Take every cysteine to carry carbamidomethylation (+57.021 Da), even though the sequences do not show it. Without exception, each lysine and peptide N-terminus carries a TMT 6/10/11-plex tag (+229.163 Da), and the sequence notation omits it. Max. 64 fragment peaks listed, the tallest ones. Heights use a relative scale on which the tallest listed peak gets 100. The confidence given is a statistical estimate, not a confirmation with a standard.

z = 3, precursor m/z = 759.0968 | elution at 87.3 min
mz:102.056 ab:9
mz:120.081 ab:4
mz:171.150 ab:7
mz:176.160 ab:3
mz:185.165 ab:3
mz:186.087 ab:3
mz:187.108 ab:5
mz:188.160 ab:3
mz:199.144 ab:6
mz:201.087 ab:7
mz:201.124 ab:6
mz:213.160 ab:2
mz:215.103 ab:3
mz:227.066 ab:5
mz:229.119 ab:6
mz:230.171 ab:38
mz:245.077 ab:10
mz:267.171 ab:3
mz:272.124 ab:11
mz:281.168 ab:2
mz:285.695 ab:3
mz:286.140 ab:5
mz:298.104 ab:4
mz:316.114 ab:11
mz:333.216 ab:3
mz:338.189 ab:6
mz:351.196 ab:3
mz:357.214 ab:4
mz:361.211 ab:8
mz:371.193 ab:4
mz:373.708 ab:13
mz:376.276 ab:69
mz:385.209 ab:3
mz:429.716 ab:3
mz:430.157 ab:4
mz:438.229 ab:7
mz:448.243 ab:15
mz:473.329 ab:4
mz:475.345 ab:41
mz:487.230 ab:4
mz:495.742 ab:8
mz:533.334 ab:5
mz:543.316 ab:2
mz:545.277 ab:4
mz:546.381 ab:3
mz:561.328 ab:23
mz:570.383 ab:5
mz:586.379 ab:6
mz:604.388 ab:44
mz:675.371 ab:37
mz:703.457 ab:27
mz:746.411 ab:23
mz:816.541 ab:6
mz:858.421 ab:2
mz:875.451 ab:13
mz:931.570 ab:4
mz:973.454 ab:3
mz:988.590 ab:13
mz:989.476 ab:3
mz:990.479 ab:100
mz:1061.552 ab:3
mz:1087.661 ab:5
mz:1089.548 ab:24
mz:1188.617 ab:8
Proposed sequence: MSINAEDVVVGDLVEVK
Confidence: very strong
Formula: C94[13C]8H173N21[15N]2O32S | Precursor error: +6.1 ppm | Matched intensity: 88% | Protein's organism: Mus musculus | Neutral mass: 2274.269 Da
Annotated peaks: y1 at 376.276; y2 at 475.345; y3 at 604.388; y4 at 703.457; y5 at 816.541; y6 at 931.570; y7 at 988.590; y8 at 1087.661; b1 at 361.211; b2 at 448.243; b3 at 561.328; b4 at 675.371; b5 at 746.411; b6 at 875.451; b7 at 990.479; b8 at 1089.548; b9 at 1188.617; y3-H2O at 586.379; b3-H2O at 543.316; b6-NH3 at 858.421; b7-NH3 at 973.454; a1 at 333.216; a3 at 533.334; a8 at 1061.552; int VV-CO at 171.150; int LV-CO at 185.165; int NA at 186.087; int DV-CO at 187.108; int VV at 199.144; int AE at 201.087; int SI at 201.124; int LV at 213.160; int DV at 215.103; int ED-H2O at 227.066; int DL at 229.119; int ED at 245.077; int VGD at 272.124; int GDL at 286.140; int AED-H2O at 298.104; int AED at 316.114; int VVGD at 371.193; int VGDL at 385.209; int NAED at 430.157; Imm-E at 102.056; cleaved tag at 230.171

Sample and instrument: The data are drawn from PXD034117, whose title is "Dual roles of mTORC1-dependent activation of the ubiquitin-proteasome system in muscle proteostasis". Organism: Mus musculus. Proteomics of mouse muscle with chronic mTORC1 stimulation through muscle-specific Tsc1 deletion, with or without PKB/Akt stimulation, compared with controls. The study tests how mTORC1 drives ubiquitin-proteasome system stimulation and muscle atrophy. Sample conditions: material: skeletal muscle. Digestion: trypsin. Instrument: Q Exactive HF.